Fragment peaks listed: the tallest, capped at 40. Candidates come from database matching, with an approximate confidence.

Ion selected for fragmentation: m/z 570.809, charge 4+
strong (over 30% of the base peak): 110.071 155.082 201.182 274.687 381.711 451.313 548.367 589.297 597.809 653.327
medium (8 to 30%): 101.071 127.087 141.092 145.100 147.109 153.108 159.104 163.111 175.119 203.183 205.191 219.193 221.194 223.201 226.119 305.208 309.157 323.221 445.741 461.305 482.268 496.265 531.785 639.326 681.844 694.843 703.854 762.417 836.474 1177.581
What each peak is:
451.313  y1
548.367  y2
274.687  y2++
461.305  b1
762.417  b3
381.711  b3++
445.741  b4++
496.265  b5++
531.785  b6++
1177.581  b7
589.297  b7++
653.327  b8++
703.854  b9++
694.843  b9-H2O++
127.087  int PG-CO
155.082  int PG
226.119  int PGA
101.071  immonium Q
305.208  tag ion
Possible sequences:
1) (itraq8)-RWDQTADQTPGATPK(itraq8) (0.99)
Mods: an iTRAQ 8-plex tag on the N-terminus and an iTRAQ 8-plex tag on K15 | Chemical formula: C85[13C]14H158N28[15N]2O31 | Backbone bonds with an ion: 10 of 14 | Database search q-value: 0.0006

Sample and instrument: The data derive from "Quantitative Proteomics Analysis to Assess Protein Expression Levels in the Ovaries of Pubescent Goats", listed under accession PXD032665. Organism: Capra hircus. Recorded for this sample: strain: Anhui white goat; material: ovary; itraq mix: prepubertal and pubertal ovaries. Peptides were generated by digestion with trypsin. Acquisition was done on Q Exactive HF.